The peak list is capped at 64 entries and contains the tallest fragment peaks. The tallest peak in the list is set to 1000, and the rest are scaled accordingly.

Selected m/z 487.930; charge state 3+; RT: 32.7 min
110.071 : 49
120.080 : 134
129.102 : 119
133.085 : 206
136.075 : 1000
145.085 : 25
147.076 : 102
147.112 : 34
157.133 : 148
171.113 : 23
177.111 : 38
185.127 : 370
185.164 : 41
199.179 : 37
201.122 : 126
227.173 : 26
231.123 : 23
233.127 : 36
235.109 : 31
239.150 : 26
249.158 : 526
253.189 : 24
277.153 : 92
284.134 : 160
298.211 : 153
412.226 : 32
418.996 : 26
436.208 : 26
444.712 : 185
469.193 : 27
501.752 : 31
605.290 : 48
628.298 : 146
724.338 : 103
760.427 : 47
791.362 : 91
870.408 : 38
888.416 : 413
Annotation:
147.076: y1
284.134: y2
412.226: y3
628.298: y5
791.362: y6
888.416: y7
444.712: y7^2
277.153: b2
870.408: y7-H2O
249.158: a2
157.133: internal LA-CO
185.127: internal LA
199.179: internal LL-CO
227.173: internal LL
298.211: internal LAL
605.290: internal PYTDK
110.071: H immonium
136.075: Y immonium
Peptide matches: {"YLALLPYTDKHQ": "high, 99%"}
Intensity explained: 76%
Backbone bonds with an ion: 7 of 11
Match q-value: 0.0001
From protein: Small ribosomal subunit protein bS18 (rpsR, Q9KUZ0)
Protein positions: 64-75
Taxon: Vibrio cholerae
Residues the ladder does not order: Y1-L2, A3-L5, T8-D9

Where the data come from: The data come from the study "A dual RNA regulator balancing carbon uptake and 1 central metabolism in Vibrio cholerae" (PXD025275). Sample species: Vibrio cholerae O1 biovar El Tor str. N16961. The sample: material: cell lysate immunoprecipitate; genotype: wild type with SPA-tagged vcdP over-expression plasmid; treatment: anti-FLAG pull-down; medium: LB; time: mid-log phase. The protease here was trypsin. Fragmentation was carried out by HCD, with Q Exactive Plus as the instrument.